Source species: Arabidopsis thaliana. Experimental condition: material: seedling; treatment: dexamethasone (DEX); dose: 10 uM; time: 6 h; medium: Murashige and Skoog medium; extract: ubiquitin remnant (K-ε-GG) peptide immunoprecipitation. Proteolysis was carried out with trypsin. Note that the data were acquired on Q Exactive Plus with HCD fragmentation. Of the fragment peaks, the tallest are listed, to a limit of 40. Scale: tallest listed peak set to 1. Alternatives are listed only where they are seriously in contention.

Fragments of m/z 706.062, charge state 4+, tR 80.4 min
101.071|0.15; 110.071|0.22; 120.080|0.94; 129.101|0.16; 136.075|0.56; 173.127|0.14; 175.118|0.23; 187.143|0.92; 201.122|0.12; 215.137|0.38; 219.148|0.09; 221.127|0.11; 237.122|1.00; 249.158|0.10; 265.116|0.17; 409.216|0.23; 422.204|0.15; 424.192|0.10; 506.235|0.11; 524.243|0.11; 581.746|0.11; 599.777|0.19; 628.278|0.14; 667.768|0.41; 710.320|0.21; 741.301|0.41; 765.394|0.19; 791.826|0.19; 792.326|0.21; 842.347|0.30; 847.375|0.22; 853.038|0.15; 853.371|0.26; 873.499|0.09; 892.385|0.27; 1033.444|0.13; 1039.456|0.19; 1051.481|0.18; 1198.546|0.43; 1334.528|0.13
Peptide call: TYGGYHNVFVTTFGDEGEHWDSFR
Confidence: confident, 99%
Modified residues: none
Monoisotopic mass: 2820.2205 Da
Bonds covered: 14 of 23
Source protein: Gamma-glutamyl peptidase 1 (GGP1, Q9M0A7)
Location: 22-45
Neutral mass: 2820.219 Da
Order taken from the database: T1-Y2, G3-V8, G14-D15, G17-E18, S22-F23
Peak annotations:
110.071  immonium H
120.080  immonium F
136.075  immonium Y
173.127  int. VT-28
175.118  y1
201.122  int. VT
237.122  a2
265.116  b2
409.216  y3
424.192  y6^2
506.235  y4-18
524.243  y4
581.746  y9^2
667.768  y11^2
710.320  y5
741.301  y12^2
791.826  y13^2
792.326  y13^2+i
842.347  y14^2
847.375  y6
853.038  y22^3
853.371  y22^3+i
892.385  b8
1033.444  y8
1039.456  b9
1334.528  y11